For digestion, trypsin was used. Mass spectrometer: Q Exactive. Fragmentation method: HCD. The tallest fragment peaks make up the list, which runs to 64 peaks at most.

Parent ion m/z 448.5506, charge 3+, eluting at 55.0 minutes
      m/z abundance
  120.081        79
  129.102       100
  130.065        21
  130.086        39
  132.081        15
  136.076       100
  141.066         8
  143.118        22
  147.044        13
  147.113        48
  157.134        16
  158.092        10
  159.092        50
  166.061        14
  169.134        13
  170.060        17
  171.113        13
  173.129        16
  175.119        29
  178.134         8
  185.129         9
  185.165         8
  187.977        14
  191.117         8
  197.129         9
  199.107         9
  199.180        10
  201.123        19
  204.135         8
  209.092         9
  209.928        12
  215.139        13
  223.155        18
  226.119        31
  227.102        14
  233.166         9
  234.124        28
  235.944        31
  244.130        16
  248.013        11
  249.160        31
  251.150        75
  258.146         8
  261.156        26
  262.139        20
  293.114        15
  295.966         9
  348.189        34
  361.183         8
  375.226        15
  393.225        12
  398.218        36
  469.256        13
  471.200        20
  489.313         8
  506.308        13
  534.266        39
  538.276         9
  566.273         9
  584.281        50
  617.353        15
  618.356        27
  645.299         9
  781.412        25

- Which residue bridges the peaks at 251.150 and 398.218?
  Measured gap 147.068 versus residue mass 147.068: a match to phenylalanine (F).

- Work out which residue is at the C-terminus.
  Lysine (K)

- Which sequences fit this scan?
  LHFADPEWSNK
Confidence in the match: near certain, 99%
Other candidates: nothing close

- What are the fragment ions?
  129.102 (y1-H2O) | 120.081 (imm(F)) | 251.150 (b2) | 584.281 (b5) | 159.092 (imm(W)) | 147.113 (y1) | 130.086 (y1-NH3) | 534.266 (y4) | 398.218 (b3) | 348.189 (y3) | 261.156 (y2) | 471.200 (HFAD internal) | 223.155 (a2) | 244.130 (y2-NH3) | 469.256 (b4) | 566.273 (b5-H2O) | 645.299 (y5-H2O)

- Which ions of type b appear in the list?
  b2, b3, b4 and b5.